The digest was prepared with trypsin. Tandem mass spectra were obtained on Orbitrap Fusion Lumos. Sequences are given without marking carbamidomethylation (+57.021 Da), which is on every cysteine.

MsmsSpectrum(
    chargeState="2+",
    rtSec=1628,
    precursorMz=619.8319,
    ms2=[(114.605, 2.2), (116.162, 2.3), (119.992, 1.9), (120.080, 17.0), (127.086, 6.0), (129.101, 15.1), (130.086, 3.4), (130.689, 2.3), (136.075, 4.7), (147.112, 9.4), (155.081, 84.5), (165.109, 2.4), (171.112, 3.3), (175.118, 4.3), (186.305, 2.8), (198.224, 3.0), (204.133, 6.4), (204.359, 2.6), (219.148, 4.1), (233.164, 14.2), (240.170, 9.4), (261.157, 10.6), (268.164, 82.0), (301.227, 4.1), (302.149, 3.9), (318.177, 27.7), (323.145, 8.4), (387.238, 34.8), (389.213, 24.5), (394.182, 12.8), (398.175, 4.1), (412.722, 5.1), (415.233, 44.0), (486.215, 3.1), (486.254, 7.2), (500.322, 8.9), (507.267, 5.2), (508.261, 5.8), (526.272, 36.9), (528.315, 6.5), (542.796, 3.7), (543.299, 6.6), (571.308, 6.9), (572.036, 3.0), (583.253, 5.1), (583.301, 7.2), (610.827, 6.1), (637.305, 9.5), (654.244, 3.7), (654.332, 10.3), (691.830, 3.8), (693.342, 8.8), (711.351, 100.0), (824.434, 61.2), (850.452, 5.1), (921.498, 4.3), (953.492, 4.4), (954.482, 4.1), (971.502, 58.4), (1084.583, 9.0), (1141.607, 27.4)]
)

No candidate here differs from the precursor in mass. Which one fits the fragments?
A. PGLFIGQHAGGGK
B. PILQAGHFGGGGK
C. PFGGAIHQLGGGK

(A)

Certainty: secure, 99%
Ions assigned:
mz,ion
120.080,imm. F
127.086,a2
129.101,y1-18
130.086,y1-17
147.112,y1
155.081,b2
171.112,internal-GL
204.133,y2
240.170,a3
261.157,y3
268.164,b3
318.177,y4
323.145,internal-GQH
387.238,a4
389.213,y5
394.182,internal-GQHA
412.722,y9^2
415.233,b4
486.254,y10^2
500.322,a5
526.272,y6
528.315,b5
542.796,y11^2
571.308,y12^2
610.827,parent-18^2
637.305,y7-17
654.332,y7
711.351,y8
824.434,y9
850.452,b8
921.498,b9
954.482,y10-17
971.502,y10
1084.583,y11
1141.607,y12